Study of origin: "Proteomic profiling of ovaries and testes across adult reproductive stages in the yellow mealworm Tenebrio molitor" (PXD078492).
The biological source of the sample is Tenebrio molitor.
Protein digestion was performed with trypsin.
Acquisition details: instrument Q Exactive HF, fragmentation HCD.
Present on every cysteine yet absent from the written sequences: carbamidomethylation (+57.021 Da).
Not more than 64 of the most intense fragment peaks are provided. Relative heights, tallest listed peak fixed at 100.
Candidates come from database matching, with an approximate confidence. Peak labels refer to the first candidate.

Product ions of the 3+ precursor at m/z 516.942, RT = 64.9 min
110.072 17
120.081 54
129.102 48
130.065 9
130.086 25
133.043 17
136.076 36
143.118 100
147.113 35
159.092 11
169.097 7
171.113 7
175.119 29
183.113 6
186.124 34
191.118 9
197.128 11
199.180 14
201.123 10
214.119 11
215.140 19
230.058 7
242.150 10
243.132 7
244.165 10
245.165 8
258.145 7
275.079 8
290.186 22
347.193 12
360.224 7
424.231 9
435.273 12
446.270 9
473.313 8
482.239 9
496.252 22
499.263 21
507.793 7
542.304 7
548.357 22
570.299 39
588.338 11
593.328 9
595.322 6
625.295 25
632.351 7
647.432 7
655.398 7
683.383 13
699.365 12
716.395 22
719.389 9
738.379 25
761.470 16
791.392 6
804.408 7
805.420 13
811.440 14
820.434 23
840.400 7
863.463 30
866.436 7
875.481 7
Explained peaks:
m/z 175.119: y1
m/z 496.252: y4
m/z 625.295: y5
m/z 738.379: y6
m/z 866.436: y7
m/z 499.263: b4
m/z 570.299: b5
m/z 683.383: b6
m/z 811.440: b7
m/z 482.239: b4-NH3
m/z 542.304: a5
m/z 136.076: immonium Y
Proposed peptides:
- RENVALQLESAYR	near certain, 99%
Formula: C66H109N21O22; Explained intensity: 23%; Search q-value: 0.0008; From protein: Protein Wnt (GEV33_012642, A0A8J6H961); Order not fixed by the main ion series: R1-V4, S10-Y12